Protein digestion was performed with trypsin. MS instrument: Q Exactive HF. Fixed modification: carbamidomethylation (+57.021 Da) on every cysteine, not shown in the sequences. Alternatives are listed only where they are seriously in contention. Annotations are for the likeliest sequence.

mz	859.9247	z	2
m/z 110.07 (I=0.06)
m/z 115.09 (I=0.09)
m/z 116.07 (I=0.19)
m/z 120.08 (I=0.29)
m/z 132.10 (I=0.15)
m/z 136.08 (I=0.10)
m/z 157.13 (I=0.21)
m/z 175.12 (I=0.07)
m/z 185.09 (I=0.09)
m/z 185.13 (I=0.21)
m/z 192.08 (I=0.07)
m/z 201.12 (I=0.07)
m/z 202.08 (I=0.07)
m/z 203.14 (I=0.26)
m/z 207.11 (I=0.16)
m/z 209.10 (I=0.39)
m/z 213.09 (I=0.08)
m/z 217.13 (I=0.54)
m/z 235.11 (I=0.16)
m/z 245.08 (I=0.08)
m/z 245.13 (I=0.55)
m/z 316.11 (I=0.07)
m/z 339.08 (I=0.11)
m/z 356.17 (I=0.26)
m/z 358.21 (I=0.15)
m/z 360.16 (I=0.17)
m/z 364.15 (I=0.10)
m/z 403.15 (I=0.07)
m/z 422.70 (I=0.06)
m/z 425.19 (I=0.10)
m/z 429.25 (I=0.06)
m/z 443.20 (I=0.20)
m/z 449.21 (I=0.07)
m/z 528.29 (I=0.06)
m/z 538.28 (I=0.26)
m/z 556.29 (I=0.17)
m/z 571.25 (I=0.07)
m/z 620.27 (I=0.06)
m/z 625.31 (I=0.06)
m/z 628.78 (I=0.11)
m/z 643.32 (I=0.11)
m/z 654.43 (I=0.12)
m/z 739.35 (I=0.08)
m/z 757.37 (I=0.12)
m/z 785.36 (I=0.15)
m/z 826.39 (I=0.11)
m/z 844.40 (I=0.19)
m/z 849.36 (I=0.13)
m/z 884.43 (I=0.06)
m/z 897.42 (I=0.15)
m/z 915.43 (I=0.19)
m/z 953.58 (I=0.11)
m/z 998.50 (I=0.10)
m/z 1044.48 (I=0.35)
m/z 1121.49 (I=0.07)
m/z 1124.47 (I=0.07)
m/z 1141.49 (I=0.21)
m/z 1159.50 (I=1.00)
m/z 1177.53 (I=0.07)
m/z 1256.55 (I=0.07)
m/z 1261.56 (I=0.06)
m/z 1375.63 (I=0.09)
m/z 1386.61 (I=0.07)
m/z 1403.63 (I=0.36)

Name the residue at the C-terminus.
Leucine or isoleucine, written L/I.

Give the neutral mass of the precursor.
The value is 1717.835 Da, the product of (m/z − 1.00728) and 2.

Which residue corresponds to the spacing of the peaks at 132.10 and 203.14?
gap=71.04; residue=alanine (A); residue mass=71.04

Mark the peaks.
110.07 immonium H
120.08 immonium F
132.10 y1
185.09 internal DP-28
185.13 y2-18
201.12 internal SI
202.08 internal SN
203.14 y2
207.11 internal FS-28
209.10 b2
213.09 internal DP
217.13 internal PF-28
235.11 internal FS
245.08 internal ED
245.13 internal PF
316.11 internal AED
356.17 b3
358.21 internal PFI
360.16 internal DPF
403.15 internal SAED
422.70 b8(2+)
425.19 b4-18
429.25 internal PFIA
443.20 b4
449.21 b9-18(2+)
528.29 a5
538.28 b5-18
556.29 b5
571.25 b11-18(2+)
620.27 b12-17(2+)
625.31 b6-18
628.78 b12(2+)
643.32 b6
739.35 b7-18
757.37 b7
826.39 b8-18
844.40 b8
897.42 b9-18
915.43 b9
1044.48 b10
1141.49 b11-18
1159.50 b11
1256.55 b12
1375.63 a13
1386.61 b13-17
1403.63 b13

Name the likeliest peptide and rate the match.
AHFSISNSAEDPFIAI
Match probability: 0.99

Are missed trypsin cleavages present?
None were missed.

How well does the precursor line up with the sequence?
Theoretical m/z 859.9229; mass error +2.1 ppm.

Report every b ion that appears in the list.
b2, b3, b4, b5, b6, b7, b8, b9, b10, b11, b12 and b13.

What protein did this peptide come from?
Pancreatic alpha-amylase (AMY2A, P04746), residues 490 to 505 (other genes whose proteins hold it: 2).